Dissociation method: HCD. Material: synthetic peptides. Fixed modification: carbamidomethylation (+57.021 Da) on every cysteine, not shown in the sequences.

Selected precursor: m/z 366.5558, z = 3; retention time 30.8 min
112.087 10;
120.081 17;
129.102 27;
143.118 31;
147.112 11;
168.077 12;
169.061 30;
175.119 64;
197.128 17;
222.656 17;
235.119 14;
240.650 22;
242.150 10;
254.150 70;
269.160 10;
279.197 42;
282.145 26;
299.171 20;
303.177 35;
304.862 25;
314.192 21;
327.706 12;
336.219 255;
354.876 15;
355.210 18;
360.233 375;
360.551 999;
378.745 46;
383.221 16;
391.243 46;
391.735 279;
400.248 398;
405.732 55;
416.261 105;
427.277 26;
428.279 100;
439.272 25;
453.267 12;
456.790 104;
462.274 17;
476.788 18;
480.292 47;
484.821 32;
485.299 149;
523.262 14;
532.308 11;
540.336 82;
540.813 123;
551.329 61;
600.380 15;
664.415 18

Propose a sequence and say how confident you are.
QGIQNLLRR, 0.99

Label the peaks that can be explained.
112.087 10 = immonium R-NH3;
120.081 17 = none;
129.102 27 = none;
143.118 31 = none;
147.112 11 = none;
168.077 12 = b2-H2O;
169.061 30 = b2-NH3;
175.119 64 = y1;
197.128 17 = none;
222.656 17 = y3++;
235.119 14 = none;
240.650 22 = none;
242.150 10 = internal-IQ;
254.150 70 = none;
269.160 10 = none;
279.197 42 = y4++;
282.145 26 = b3-NH3;
299.171 20 = b3;
303.177 35 = none;
304.862 25 = y7+++;
314.192 21 = y2-NH3;
327.706 12 = y5-NH3++;
336.219 255 = y5++;
354.876 15 = none;
355.210 18 = none;
360.233 375 = none;
360.551 999 = prec-H2O+++;
378.745 46 = none;
383.221 16 = none;
391.243 46 = none;
391.735 279 = y6-NH3++;
400.248 398 = y6++;
405.732 55 = none;
416.261 105 = none;
427.277 26 = y3-NH3;
428.279 100 = none;
439.272 25 = none;
453.267 12 = b8-H2O++;
456.790 104 = y7++;
462.274 17 = b8++;
476.788 18 = y8-NH3++;
480.292 47 = none;
484.821 32 = none;
485.299 149 = y8++;
523.262 14 = b5-H2O;
532.308 11 = none;
540.336 82 = none;
540.813 123 = none;
551.329 61 = none;
600.380 15 = none;
664.415 18 = none